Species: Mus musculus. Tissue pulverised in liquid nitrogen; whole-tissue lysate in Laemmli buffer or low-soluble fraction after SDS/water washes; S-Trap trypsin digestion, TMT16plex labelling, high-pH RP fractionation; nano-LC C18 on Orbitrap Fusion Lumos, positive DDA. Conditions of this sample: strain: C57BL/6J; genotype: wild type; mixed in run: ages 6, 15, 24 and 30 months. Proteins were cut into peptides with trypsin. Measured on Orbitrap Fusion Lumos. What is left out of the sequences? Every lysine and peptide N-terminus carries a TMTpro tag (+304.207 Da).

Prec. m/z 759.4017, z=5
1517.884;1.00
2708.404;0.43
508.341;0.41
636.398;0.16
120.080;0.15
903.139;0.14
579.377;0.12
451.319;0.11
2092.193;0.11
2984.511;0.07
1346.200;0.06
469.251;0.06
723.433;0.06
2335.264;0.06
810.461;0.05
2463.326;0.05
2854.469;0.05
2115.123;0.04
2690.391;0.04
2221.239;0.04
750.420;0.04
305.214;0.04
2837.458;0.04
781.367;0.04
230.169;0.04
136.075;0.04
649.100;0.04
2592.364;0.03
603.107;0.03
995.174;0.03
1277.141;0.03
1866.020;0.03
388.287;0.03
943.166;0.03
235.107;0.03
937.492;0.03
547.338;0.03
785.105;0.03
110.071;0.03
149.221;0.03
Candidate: LEKEIETYHNLLEGGQEDFESSGAGK [confident]
Monoisotopic mass: 3791.9675 Da
Precursor mass error: +1.2 ppm
Explained intensity: 47%
Cleavages seen: 15 of 25
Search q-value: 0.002
Organism: Homo sapiens
Precursor neutral mass: 3791.972 Da
Residues the ladder does not order: L1-E2, K3-N10
Interpreted peaks:
- y(1), 451.319
- y(2), 508.341
- y(3), 579.377
- y(4), 636.398
- y(5), 723.433
- y(6), 810.461
- b(2), 547.338
- b(10), 1866.020
- b(12), 2092.193
- b(13), 2221.239
- b(15), 2335.264
- b(16), 2463.326
- b(17), 2592.364
- b(18)^3, 903.139
- b(19), 2854.469
- b(20)^3, 995.174
- b(18)-17, 2690.391
- b(19)-17, 2837.458
- imm H, 110.071
- imm F, 120.080
- imm Y, 136.075
- tag ion, 305.214